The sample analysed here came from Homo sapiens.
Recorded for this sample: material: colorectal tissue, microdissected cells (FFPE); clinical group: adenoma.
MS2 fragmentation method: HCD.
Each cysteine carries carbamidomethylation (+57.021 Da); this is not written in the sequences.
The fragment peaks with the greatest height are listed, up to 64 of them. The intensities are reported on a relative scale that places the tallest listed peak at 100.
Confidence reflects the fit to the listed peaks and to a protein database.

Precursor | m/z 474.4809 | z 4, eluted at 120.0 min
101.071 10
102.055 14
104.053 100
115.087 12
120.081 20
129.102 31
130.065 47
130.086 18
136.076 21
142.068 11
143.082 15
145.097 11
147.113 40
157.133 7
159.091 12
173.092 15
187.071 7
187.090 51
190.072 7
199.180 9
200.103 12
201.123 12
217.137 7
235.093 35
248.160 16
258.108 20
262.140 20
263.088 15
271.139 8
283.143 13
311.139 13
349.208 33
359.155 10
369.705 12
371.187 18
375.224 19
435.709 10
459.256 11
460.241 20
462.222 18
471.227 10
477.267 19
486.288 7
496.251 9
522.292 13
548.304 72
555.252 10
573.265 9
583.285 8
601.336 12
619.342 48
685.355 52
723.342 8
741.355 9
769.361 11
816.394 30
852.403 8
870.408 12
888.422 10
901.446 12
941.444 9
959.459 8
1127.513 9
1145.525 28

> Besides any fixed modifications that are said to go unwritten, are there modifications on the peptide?
No, none.

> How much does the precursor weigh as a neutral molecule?
1893.894 Da, the result of (m/z minus 1.00728) times 4.

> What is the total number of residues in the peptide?
Length: 17 residues.

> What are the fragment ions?
y1 at 147.113 | y2 at 248.160 | y3 at 349.208 | y4 at 477.267 | y5 at 548.304 | y6 at 619.342 | b7 at 888.422 | b8 at 959.459 | b10 at 1145.525 | b10++ at 573.265 | y1-H2O at 129.102 | y1-NH3 at 130.086 | y4-H2O at 459.256 | y4-NH3 at 460.241 | y6-H2O at 601.336 | b4-H2O at 496.251 | b5-H2O at 583.285 | b7-H2O at 870.408 | b7-H2O++ at 435.709 | b8-H2O at 941.444 | b8-H2O++ at 471.227 | b10-H2O at 1127.513 | a1 at 102.055 | internal AA-CO at 115.087 | internal AA at 143.082 | internal TA-CO at 145.097 | internal TA at 173.092 | internal AD at 187.071 | internal AQ at 200.103 | internal AAD at 258.108 | internal AAQ at 271.139 | internal TAAD at 359.155 | imm(Q) at 101.071 | imm(M) at 104.053 | imm(W) at 159.091

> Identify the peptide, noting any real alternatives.
EDLRSWTAADMAAQTTK
ID confidence: very high
Lower-ranked matches: none close